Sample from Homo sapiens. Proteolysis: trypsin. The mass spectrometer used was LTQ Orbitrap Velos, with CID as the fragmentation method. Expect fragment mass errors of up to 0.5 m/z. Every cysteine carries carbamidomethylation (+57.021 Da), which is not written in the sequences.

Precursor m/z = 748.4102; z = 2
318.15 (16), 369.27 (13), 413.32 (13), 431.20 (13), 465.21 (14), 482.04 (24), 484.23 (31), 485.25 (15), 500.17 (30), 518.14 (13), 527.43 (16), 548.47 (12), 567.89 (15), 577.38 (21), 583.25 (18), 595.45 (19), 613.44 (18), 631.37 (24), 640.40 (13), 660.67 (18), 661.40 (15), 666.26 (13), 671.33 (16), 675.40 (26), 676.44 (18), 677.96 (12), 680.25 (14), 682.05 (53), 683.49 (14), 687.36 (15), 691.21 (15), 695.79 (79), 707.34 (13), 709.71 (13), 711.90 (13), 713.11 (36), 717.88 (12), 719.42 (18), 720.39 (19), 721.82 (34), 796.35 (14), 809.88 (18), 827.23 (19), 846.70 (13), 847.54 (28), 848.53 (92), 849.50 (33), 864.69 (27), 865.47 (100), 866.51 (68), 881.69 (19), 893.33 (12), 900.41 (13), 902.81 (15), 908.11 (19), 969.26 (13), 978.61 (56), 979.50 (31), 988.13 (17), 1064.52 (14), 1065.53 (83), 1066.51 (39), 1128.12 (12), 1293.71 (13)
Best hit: TTDLSIQPLSADVK(+8), very strong
Mods: a heavy SILAC label on K14
Intensity explained: 38%
Cleavages seen: 8 of 13
Protein match: Protein AHNAK2 (AHNAK2, Q8IVF2)
Residues: 2198-2211
Fragment ions: 318.15 b3, 369.27 y3, 413.32 b4-H2O, 431.20 b4, 500.17 b5-H2O, 518.14 b5, 527.43 y5, 613.44 b6-H2O, 631.37 b6, 640.40 y6, 719.42 y7-H2O, 720.39 y7-NH3, 865.47 y8, 866.51 y8 13C, 978.61 y9, 979.50 y9 13C, 1065.53 y10, 1066.51 y10 13C, 1293.71 y12